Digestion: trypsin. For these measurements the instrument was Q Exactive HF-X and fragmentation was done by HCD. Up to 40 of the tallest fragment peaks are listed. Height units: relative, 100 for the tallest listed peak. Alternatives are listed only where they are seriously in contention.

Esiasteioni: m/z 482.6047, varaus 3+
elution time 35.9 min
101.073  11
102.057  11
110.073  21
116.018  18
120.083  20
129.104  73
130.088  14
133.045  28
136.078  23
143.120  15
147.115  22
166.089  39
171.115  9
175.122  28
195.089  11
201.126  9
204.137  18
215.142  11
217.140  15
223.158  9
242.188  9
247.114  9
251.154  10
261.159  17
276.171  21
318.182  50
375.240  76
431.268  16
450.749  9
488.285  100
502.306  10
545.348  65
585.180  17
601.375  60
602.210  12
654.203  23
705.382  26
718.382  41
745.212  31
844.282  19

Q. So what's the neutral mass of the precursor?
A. The neutral mass is 1444.792 Da, from (m/z − 1.00728) × 3.

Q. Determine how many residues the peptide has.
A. The peptide is 12 residues long.

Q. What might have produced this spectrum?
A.
1. LKELEQC(+57.02)GIVTR 99%

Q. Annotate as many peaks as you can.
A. 175.122 [y1]; 276.171 [y2]; 375.240 [y3]; 545.348 [y5]; 705.382 [y6]; 242.188 [b2]; 101.073 [Imm-Q]; 102.057 [Imm-E]; 133.045 [Imm-C(cam)]

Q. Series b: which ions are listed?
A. b2.

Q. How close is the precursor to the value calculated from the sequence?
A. Error in ppm: +14.8 (calculated m/z 482.5975).

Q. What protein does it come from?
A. Helix-turn-helix domain-containing protein (RAK27_06970, A0AAW9K4V6, Carnobacterium maltaromaticum), residues 62 to 73.